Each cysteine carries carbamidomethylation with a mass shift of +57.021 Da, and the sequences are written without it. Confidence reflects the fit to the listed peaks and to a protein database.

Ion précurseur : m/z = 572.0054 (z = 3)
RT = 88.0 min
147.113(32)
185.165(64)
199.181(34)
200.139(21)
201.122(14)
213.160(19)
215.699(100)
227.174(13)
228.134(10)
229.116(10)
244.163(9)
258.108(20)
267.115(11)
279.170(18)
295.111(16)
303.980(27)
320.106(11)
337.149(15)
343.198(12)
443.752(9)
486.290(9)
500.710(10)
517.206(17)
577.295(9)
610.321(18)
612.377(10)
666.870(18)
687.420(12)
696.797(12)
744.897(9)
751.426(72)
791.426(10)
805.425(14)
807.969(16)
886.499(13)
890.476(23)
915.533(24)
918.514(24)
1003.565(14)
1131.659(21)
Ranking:
- VLGEAIKIVETTEALK: 90%
Modified residues: none | Molecular formula: C77H136N18O25 | Precursor mass error: +1.1 ppm | Explained intensity: 34% | Bond coverage: 6 of 15 | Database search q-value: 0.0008 | Protein match: A-kinase anchoring protein 12 (AKAP12, A0A3Q1MSB2) | Measured neutral mass: 1712.994 Da
Marked peaks: 147.113 y1; 185.165 a2; 213.160 b2; 258.108 int(GEA); 751.426 y14^2; 807.969 y15^2; 890.476 y8; 1003.565 y9; 1131.659 y10

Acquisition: In terms of species, the sample is from Bos taurus. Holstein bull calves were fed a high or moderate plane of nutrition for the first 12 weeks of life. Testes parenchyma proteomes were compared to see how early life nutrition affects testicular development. Sample details: material: testes parenchyma. Proteolysis was carried out with trypsin. Fragment spectra were generated by HCD and measured on Q Exactive.